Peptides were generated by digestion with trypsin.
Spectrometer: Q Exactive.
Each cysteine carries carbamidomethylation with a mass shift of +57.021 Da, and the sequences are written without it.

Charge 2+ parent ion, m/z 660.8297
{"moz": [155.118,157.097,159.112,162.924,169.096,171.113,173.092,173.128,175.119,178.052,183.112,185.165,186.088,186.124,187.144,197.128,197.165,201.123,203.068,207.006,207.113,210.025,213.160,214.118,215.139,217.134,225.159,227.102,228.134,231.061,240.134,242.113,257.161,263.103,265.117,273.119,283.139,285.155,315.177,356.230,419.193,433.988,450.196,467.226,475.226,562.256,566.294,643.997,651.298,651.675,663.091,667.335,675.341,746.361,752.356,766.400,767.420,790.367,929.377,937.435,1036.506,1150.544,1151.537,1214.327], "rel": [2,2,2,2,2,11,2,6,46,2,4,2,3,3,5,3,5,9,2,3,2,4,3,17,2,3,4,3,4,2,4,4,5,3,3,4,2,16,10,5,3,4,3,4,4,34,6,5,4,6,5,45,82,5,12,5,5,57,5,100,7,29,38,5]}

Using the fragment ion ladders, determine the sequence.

Precursor m/z 660.8297 at 2+ works out to 1319.645 Da neutral mass.

We read the y series from the C-terminus, starting from water plus a proton (19.018):
y1 175.119: +156.101 = R
y 475.226: +300.107 = perhaps H + Y, or N + W (order unknown)
y 562.256: +87.030 = S
y 675.341: +113.085 = L/I
y 790.367: +115.026 = D
y 937.435: +147.068 = F
y 1036.506: +99.071 = V
y 1150.544: +114.038 = a gap consistent with N, or G + G
Delta (MH+ - last y): 170.11 = perhaps A + V, or G + L/I (order unknown)

Series: b; read from: N-terminus; start: a proton (1.007):
b2 171.113: +170.106 = perhaps A + V, or G + L/I (order unknown)
b3 228.134: +57.021 = G
b4 285.155: +57.021 = G

Result: (170.106 Da)GGVFDLS(300.107 Da)R, incomplete where a mass is shown. Each L may be isoleucine.

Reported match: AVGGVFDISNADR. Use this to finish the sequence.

Gap 170.106 -> AV (170.106)
Gap 300.107 -> NAD (300.107)
Total: 1319.647 Da calculated, 1319.645 Da from the precursor.

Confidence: 99%
Annotated peaks: int VG = 157.097, b(2) = 171.113, int IS-CO = 173.128, y(1) = 175.119, int IS-H2O = 183.112, int NA = 186.088, int IS = 201.123, int VGG = 214.118, b(3) = 228.134, a(4) = 257.161, int FD = 263.103, y(2)-NH3 = 273.119, b(4) = 285.155, int GVFD = 419.193, y(4) = 475.226, y(5) = 562.256, y(6) = 675.341, y(7) = 790.367, y(8) = 937.435, y(9) = 1036.506, y(11) = 1150.544, y(11) iso1 = 1151.537